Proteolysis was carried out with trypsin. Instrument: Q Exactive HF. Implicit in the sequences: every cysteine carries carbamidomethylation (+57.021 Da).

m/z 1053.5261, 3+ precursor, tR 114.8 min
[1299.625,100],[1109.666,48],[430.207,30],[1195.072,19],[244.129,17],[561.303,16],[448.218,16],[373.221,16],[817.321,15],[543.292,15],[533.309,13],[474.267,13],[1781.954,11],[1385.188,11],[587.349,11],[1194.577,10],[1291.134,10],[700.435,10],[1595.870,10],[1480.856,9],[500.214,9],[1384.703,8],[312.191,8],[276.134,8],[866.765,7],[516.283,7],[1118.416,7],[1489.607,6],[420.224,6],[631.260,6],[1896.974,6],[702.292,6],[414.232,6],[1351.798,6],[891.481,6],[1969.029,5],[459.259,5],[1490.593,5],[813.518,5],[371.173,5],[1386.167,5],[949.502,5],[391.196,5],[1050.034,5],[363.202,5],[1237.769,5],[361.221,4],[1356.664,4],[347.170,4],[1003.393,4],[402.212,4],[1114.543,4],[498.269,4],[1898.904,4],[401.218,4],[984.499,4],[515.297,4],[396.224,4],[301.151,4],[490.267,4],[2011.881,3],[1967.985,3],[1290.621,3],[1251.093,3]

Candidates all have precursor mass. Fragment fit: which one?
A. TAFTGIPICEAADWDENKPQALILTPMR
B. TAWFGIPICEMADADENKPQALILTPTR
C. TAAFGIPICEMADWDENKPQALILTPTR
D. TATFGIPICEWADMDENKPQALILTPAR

Final answer: C, TAAFGIPICEMADWDENKPQALILTPTR. Looking at matched b and y ions, we get 0 for A, 12 for B, 24 for C and 0 for D.

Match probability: 99%
Annotation: 373.221 is y3; 474.267 is y4; 587.349 is y5; 700.435 is y6; 813.518 is y7; 1109.666 is y10; 1237.769 is y11; 1351.798 is y12; 1480.856 is y13; 1595.870 is y14; 1781.954 is y15; 891.481 is y15^2; 1896.974 is y16; 984.499 is y17^2; 1050.034 is y18^2; 1114.543 is y19^2; 1194.577 is y20^2; 1251.093 is y21^2; 1299.625 is y22^2; 1384.703 is y24^2; 244.129 is b3; 391.196 is b4; 448.218 is b5; 561.303 is b6; 1290.621 is y22-18^2; 1291.134 is y22-17^2; 430.207 is b5-18; 543.292 is b6-18; 363.202 is a4; 420.224 is a5; 533.309 is a6; 276.134 is internal AFG; 312.191 is internal LTP; 347.170 is internal AAFG; 371.173 is internal PIC; 500.214 is internal PICE; 631.260 is internal PICEM; 702.292 is internal PICEMA; 1195.072 is y20^2 M+1